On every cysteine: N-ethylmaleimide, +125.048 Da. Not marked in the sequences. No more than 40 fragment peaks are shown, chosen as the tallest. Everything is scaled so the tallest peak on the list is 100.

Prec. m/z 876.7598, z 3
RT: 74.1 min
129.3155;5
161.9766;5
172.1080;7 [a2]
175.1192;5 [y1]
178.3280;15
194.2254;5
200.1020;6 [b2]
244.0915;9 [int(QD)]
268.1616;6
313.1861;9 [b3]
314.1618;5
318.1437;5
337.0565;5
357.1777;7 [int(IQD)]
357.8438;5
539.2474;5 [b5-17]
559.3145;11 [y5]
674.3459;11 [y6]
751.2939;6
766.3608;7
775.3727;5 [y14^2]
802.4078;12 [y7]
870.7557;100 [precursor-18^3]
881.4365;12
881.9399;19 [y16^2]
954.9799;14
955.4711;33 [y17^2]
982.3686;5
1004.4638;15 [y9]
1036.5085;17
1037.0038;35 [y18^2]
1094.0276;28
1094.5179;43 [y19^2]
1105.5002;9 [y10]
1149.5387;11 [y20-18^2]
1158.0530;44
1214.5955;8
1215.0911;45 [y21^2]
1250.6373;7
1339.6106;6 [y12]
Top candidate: QAIQDYFGRPLSFTSN[Deamidated]QDEAIAR
Certainty: fairly high
Elemental formula: C115H174N32O39; Calculated mass: 2627.2616 Da; Bonds covered: 14 of 22; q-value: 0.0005; Measured neutral mass: 2627.258 Da

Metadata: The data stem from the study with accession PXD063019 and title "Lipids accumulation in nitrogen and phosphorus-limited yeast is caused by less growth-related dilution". The study's record names Yarrowia lipolytica and Rhodotorula toruloides. The study tests whether lipid accumulation in nitrogen- or phosphorus-limited oleaginous yeasts comes from higher lipid biosynthetic flux or from less dilution by growth, using 13C-glucose tracing and quantitative proteomics in Rhodotorula toruloides and Yarrowia lipolytica. These runs are label-free, absolute-quantification proteomics of R. toruloides lysate spiked with the UPS2 standard and fractionated by reverse-phase HPLC. Experimental condition: strain: IFO0880; material: cells; method: label-free data-dependent acquisition, Orbitrap Fusion Lumos. The proteins underwent trypsin digestion. These are HCD spectra.